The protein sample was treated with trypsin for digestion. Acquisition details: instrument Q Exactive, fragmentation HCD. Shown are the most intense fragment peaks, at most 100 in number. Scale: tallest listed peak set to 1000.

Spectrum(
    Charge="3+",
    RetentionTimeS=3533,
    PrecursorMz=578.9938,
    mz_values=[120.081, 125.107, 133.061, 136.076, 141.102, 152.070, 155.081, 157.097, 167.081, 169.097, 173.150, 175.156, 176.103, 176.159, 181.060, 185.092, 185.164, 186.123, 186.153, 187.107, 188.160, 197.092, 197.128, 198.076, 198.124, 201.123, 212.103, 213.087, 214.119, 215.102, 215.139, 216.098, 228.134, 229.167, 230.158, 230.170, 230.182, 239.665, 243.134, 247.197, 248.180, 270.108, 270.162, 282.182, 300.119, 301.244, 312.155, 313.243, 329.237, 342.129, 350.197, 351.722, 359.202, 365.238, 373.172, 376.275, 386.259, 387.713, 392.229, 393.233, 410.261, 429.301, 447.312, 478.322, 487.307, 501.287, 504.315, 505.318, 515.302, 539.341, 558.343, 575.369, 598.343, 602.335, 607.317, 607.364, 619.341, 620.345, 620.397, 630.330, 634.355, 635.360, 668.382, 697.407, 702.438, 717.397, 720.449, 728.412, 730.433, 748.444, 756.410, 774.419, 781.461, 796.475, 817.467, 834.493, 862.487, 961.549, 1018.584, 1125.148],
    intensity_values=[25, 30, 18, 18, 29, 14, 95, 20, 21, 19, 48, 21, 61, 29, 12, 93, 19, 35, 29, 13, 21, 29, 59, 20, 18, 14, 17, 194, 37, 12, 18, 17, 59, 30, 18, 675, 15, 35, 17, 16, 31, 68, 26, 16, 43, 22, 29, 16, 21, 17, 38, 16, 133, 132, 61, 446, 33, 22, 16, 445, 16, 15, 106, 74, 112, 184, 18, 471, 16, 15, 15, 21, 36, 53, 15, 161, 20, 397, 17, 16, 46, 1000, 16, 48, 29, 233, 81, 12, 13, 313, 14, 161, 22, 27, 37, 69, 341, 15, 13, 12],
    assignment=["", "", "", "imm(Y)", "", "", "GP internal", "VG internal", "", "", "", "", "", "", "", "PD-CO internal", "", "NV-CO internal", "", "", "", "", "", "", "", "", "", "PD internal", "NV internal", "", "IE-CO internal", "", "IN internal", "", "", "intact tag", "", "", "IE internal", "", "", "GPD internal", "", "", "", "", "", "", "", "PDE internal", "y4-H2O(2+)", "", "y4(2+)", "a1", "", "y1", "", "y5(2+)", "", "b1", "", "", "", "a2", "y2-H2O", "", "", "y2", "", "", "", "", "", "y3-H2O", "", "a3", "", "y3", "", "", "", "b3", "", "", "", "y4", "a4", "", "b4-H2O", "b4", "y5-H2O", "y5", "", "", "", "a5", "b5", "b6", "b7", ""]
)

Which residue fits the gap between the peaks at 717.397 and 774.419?
The peaks are 57.022 apart, matching glycine (G) with residue mass 57.021.

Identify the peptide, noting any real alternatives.
(tmt)-YIEINVGPDEK(tmt) (very high)

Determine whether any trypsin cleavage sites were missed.
Zero missed sites.